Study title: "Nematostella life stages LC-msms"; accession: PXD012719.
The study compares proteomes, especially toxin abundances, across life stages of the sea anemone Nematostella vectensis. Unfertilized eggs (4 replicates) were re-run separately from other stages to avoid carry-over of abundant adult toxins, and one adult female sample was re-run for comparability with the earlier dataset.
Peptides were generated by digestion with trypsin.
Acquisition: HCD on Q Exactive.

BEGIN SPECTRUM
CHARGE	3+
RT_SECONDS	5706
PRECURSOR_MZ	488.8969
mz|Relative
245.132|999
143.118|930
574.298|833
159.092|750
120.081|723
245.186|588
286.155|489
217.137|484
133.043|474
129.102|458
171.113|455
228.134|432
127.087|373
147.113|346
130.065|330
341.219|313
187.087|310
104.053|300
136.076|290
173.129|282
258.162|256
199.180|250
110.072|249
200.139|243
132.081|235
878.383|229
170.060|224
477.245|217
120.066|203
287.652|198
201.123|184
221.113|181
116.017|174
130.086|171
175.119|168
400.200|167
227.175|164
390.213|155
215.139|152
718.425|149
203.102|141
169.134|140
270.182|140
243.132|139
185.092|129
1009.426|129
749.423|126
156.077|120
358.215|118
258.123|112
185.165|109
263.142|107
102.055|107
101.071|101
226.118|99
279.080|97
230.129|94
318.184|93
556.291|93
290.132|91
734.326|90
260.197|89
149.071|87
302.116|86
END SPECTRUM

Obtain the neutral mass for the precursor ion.
1463.669 Da. Working: subtract the proton mass 1.00728 from the m/z, then multiply by 3.

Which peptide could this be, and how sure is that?
#1 GIVWMGSC[Carbamidomethyl]PSGWK (99%)

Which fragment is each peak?
143.118,a2
574.298,y5
159.092,Imm-W
133.043,Imm-C(cam)
129.102,y1-18
171.113,b2
147.113,y1
104.053,Imm-M
878.383,y8
477.245,y4
287.652,y5^2
130.086,y1-17
390.213,y3
270.182,b3
1009.426,y9
556.291,y5-18
734.326,y6

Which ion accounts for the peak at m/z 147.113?
mz=147.113; ion=y1; description=the last residue (K), charge 1+

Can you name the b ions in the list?
b2 and b3.

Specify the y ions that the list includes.
y1, y3, y4, y5, y6, y8 and y9.